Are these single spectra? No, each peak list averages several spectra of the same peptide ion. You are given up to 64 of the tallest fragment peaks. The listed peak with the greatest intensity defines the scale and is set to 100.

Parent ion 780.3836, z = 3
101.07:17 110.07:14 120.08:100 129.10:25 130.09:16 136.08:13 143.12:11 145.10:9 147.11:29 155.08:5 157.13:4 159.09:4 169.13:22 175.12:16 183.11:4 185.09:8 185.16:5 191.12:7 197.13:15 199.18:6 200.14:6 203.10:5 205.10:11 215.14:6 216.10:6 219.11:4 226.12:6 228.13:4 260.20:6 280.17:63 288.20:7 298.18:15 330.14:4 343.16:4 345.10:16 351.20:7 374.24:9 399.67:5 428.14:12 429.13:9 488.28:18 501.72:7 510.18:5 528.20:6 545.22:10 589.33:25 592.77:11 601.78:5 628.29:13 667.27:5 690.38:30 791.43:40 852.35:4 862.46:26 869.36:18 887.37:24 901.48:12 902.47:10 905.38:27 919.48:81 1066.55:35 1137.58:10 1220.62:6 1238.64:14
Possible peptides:
1. NN(+0.98)DTVTTSAPVTAFGATTTNNIK [likely, 70%]
2. N(+0.98)NDTVTTSAPVTAFGATTTNNIK [long shot, 30%]
Peak annotations under the best match:
- 120.08: imm F
- 129.10: y1-H2O+
- 130.09: y1-NH3+
- 147.11: y1+
- 169.13: internal-PV-CO
- 185.09: internal-TT-H2O
- 191.12: internal-AF-CO
- 197.13: internal-PV
- 200.14: internal-NI-CO
- 203.10: internal-TT
- 205.10: internal-FG
- 216.10: internal-TN
- 219.11: internal-AF
- 228.13: internal-NI
- 260.20: y2+
- 280.17: internal-PVT-H2O
- 298.18: internal-PVT
- 330.14: internal-TNN
- 345.10: b3+
- 374.24: y3+
- 428.14: b4-H2O+
- 429.13: b4-NH3+
- 488.28: y4+
- 545.22: b5+
- 589.33: y5+
- 690.38: y6+
- 791.43: y7+
- 862.46: y8+
- 887.37: b9-H2O+
- 901.48: y9-H2O+
- 902.47: y9-NH3+
- 905.38: b9+
- 919.48: y9+
- 1066.55: y10+
- 1137.58: y11+
- 1220.62: y12-H2O+
- 1238.64: y12+

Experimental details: Sample from Escherichia coli. Peptides were fragmented with HCD.